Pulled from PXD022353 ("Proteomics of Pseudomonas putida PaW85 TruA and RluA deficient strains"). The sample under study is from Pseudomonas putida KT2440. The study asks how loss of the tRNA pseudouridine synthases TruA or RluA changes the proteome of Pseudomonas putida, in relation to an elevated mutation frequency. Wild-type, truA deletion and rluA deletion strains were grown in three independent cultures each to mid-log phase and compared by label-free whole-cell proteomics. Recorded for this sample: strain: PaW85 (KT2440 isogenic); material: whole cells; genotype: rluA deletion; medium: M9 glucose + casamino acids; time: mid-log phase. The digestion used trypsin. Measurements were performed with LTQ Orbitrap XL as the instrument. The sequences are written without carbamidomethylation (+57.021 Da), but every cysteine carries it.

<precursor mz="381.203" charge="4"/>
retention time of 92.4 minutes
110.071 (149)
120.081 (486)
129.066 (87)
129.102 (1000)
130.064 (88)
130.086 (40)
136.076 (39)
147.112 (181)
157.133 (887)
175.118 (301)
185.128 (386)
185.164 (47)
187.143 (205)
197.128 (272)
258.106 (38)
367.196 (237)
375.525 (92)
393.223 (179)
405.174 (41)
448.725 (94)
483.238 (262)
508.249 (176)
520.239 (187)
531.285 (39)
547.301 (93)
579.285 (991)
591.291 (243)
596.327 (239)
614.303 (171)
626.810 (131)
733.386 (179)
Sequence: GVIAGEVYHLGNHR - 99%
Modifications: none
Elemental formula: C67H104N22O19
Monoisotopic mass: 1520.7848 Da
Share of listed intensity explained: 40%
Backbone bonds with an ion: 8 of 13
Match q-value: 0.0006
Organism: Pseudomonas putida
Interpreted peaks: imm(H) (110.071) | a(2) (129.102) | imm(Y) (136.076) | y(1) (175.118) | int(AGE) (258.106) | y(6)(2+) (367.196) | y(9)(3+) (375.525) | y(7)(2+) (448.725) | y(4) (483.238) | y(10)(2+) (591.291) | y(5) (596.327) | y(11)(2+) (626.810) | y(6) (733.386)